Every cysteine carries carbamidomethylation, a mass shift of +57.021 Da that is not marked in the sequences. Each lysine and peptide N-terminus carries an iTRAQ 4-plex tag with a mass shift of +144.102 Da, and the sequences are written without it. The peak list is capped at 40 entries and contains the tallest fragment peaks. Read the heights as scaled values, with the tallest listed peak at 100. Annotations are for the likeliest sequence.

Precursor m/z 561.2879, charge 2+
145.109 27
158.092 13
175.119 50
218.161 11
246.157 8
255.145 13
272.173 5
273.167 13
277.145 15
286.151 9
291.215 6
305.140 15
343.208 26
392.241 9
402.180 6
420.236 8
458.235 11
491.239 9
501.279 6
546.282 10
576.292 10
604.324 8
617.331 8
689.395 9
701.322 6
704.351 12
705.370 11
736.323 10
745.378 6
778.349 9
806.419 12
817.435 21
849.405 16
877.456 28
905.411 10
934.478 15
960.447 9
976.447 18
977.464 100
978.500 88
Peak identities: 145.109 = cleaved tag, 158.092 = y1-NH3, 175.119 = y1, 277.145 = a1, 305.140 = b1, 402.180 = internal-AQAM, 546.282 = b3, 576.292 = y5, 704.351 = y6, 745.378 = b5, 817.435 = y7
Peptide: CLQAQAMR
Confidence in the match: 0.99
Chemical formula: C42[13C]3H80N15[15N]O13S2 | Taxon: Mus musculus

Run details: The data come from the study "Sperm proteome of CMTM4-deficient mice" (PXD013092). The sample is from Mus musculus. Proteins were cut into peptides with trypsin. Run on Q Exactive.